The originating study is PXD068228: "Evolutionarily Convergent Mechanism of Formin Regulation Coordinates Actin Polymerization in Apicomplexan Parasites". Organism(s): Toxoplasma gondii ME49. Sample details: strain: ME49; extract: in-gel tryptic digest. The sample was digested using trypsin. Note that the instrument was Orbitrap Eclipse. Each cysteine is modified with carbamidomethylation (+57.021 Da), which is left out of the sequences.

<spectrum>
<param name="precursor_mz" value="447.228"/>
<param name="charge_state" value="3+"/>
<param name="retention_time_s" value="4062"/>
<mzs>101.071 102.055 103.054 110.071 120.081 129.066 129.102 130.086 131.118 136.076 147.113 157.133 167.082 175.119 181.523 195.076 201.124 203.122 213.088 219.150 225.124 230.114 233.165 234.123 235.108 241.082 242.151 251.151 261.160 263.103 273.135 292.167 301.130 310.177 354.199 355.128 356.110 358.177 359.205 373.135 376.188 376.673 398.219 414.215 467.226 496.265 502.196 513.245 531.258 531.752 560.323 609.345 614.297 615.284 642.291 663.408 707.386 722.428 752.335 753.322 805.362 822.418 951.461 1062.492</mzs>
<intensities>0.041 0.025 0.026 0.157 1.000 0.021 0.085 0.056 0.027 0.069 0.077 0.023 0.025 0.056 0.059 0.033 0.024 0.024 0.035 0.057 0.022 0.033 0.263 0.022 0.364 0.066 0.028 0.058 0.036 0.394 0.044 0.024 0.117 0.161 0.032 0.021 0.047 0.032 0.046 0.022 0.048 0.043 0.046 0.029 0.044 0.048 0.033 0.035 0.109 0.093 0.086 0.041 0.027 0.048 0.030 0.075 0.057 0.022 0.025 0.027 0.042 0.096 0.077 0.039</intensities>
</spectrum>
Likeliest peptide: FLQEDFLHYK
Conf.: very high
Elemental formula: C65H90N14O17
Theoretical neutral mass: 1338.6608 Da
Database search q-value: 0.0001
Protein: Uncharacterized protein (TGME49_276890, A0A125YIQ5)
Location: 713-722
Organism: Toxoplasma gondii
Precursor neutral mass: 1338.662 Da
Residues whose order the peaks leave open: F1-L2, L7-H8
Peak annotations: Q immonium (101.07), E immonium (102.06), H immonium (110.07), F immonium (120.08), y1-H2O (129.10), y1-NH3 (130.09), Y immonium (136.08), y1 (147.11), a2 (233.17), int DF-CO (235.11), int LQ (242.15), int LH (251.15), b2 (261.16), int DF (263.10), int HY-CO (273.14), y2-H2O (292.17), int HY (301.13), y2 (310.18), y5++ (354.20), int QED-H2O (355.13), int QED (373.14), int DFL (376.19), int FLH (398.22), int LHY (414.22), y7-H2O++ (467.23), int DFLH (513.25), y8-H2O++ (531.26), y8-NH3++ (531.75), y4 (560.32), b5-H2O (615.28), y5 (707.39), y6 (822.42), y7 (951.46), y8-NH3 (1062.49)